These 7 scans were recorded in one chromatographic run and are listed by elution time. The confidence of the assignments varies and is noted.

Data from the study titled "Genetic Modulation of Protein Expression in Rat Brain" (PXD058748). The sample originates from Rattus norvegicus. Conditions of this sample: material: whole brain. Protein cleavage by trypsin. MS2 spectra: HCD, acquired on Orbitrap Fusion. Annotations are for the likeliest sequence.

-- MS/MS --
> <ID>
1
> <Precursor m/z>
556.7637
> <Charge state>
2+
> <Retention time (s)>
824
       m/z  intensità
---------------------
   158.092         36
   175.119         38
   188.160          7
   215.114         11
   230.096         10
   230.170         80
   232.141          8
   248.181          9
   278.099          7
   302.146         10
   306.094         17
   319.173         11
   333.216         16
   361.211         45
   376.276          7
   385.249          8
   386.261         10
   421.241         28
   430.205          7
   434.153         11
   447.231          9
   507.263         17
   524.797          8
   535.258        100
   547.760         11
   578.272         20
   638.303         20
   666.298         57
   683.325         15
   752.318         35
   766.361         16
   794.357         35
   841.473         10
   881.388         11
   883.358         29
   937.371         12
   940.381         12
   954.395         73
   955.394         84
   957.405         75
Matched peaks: 175.119 -> y_1, 232.141 -> y_2, 319.173 -> y_3, 752.318 -> y_6, 361.211 -> b_1, 794.357 -> b_4, 881.388 -> b_5, 158.092 -> y_1-17, 215.114 -> y_2-17, 302.146 -> y_3-17, 333.216 -> a_1, 766.361 -> a_4, 547.760 -> parent-18^2+, 434.153 -> int. C[+57.0215]LC[+57.0215], 230.170 -> intact tag
Interpretation: [+229.1629]-MC[+57.0215]LC[+57.0215]SGR (prob. 0.60)

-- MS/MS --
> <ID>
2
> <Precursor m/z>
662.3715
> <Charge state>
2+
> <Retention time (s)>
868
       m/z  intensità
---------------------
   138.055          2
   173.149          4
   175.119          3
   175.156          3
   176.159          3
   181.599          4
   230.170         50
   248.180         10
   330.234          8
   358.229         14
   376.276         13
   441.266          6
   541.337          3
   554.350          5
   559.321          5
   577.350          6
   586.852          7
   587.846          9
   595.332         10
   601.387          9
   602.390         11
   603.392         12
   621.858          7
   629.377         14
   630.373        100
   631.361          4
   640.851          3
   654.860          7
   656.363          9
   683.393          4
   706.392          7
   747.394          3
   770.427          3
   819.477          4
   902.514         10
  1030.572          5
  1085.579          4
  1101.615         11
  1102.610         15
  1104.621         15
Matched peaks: 376.276 -> y_1, 577.350 -> y_3, 706.392 -> y_4, 819.477 -> y_5, 358.229 -> b_1, 747.394 -> b_4, 902.514 -> y_6-64, 441.266 -> b_2-64, 554.350 -> b_3-64, 683.393 -> b_4-64, 770.427 -> b_5-64, 330.234 -> a_1, 630.373 -> parent-64^2+, 230.170 -> intact tag
Interpretation: [+229.1629]-QM[+15.9949]LESNK[+229.1629] (prob. 0.90)
Bond coverage: 5 of 6; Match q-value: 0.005; Source protein: AP-3 complex subunit beta (Ap3b1, A0ABK0LIE5)

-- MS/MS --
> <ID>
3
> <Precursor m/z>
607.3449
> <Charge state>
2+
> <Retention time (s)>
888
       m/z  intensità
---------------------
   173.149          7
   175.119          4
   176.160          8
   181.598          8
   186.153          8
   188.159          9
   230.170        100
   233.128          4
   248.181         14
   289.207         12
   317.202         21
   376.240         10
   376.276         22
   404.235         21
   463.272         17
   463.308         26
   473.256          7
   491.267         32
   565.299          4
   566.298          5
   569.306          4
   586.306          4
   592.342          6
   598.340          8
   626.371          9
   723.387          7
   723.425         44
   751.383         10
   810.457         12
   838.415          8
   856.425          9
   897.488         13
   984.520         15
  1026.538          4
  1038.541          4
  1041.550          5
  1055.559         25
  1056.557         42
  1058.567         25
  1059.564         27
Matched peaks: 376.276 -> y_1, 463.308 -> y_2, 626.371 -> y_3, 723.425 -> y_4, 810.457 -> y_5, 897.488 -> y_6, 317.202 -> b_1, 404.235 -> b_2, 491.267 -> b_3, 751.383 -> b_5, 838.415 -> b_6, 473.256 -> b_3-18, 289.207 -> a_1, 376.240 -> a_2, 463.272 -> a_3, 723.387 -> a_5, 598.340 -> parent-18^2+, 230.170 -> intact tag
Interpretation: [+229.1629]-SSSPYSK[+229.1629] (prob. 0.90)
Bond coverage: 6 of 6; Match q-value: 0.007

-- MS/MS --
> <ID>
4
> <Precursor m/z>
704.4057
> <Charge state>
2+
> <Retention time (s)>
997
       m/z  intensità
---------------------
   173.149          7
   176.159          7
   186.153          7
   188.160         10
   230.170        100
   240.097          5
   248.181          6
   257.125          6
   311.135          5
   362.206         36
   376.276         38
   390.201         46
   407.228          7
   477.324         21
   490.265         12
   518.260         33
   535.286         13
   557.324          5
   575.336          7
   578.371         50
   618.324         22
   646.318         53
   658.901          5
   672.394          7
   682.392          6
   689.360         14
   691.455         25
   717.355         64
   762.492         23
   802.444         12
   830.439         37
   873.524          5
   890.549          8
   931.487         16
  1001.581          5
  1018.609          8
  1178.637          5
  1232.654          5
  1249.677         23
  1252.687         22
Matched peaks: 376.276 -> y_1, 477.324 -> y_2, 578.371 -> y_3, 890.549 -> y_6, 1018.609 -> y_7, 390.201 -> b_1, 518.260 -> b_2, 830.439 -> b_5, 931.487 -> b_6, 873.524 -> y_6-17, 1001.581 -> y_7-17, 362.206 -> a_1, 490.265 -> a_2, 802.444 -> a_5, 230.170 -> intact tag
Interpretation: [+229.1629]-C[+57.0215]QVNVTTK[+229.1629] (prob. 0.40) / [+229.1629]-QC[+57.0215]VNVTTK[+229.1629] (prob. 0.10)
Two adjacent residues could be the other way round.

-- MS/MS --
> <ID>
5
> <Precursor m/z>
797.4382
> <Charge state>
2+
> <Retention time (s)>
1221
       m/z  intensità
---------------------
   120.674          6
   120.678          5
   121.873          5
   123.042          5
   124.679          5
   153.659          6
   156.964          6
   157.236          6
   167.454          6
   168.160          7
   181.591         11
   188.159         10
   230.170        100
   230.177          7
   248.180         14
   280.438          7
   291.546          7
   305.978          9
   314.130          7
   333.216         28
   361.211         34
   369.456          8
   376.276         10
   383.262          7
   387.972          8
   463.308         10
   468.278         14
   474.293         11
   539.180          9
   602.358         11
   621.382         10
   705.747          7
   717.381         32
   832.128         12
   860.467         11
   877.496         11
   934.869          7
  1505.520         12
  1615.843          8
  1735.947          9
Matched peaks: 376.276 -> y_1, 463.308 -> y_2, 621.382 -> y_4, 877.496 -> y_6, 361.211 -> b_1, 474.293 -> b_2, 602.358 -> b_3, 717.381 -> b_4, 860.467 -> y_6-17, 333.216 -> a_1, 230.170 -> intact tag
Interpretation: [+229.1629]-MLQDQQGTSK[+229.1629] (prob. 0.95)
Bond coverage: 7 of 9; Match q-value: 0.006; Source protein: Patatin-like phospholipase domain-containing protein 7 (Pnpla7, Q5BK26)

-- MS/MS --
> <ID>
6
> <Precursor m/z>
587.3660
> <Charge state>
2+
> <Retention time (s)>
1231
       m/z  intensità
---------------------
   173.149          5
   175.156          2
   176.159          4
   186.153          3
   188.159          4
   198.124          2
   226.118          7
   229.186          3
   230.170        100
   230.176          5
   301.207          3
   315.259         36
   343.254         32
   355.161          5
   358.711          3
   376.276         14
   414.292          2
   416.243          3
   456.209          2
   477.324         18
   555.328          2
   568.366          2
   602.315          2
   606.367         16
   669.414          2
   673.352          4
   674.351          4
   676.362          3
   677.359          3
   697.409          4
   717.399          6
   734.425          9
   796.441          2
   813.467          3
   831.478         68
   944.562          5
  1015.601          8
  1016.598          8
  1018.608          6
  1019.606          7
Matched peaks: no assignments
Interpretation: no peptide assigned

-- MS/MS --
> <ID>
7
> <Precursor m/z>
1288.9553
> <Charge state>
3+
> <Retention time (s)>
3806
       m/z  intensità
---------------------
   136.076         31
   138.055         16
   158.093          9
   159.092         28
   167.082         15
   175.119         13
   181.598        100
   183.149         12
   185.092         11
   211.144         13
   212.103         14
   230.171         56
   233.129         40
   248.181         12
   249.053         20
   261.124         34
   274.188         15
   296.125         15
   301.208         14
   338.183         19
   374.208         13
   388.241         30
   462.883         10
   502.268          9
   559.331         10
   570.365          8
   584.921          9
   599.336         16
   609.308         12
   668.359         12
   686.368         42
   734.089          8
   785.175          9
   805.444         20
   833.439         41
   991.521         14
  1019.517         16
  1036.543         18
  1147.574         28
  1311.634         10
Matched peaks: 175.119 -> y_1, 274.188 -> y_2, 301.208 -> b_1, 388.241 -> b_2, 599.336 -> b_4, 686.368 -> b_5, 833.439 -> b_6, 1019.517 -> b_7, 1147.574 -> b_8, 158.093 -> y_1-17, 668.359 -> b_5-18, 805.444 -> a_6, 991.521 -> a_7, 374.208 -> int. PYI, 502.268 -> int. QPYI, 136.076 -> Y immonium, 159.092 -> W immonium, 230.171 -> intact tag
Interpretation: [+229.1629]-ASPNSFWQPYIQTLPSEYDTPLYFEEEEVR (prob. 0.90)
Bond coverage: 9 of 29; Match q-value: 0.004; Source protein: Actin-histidine N-methyltransferase (Setd3, G3V6U9)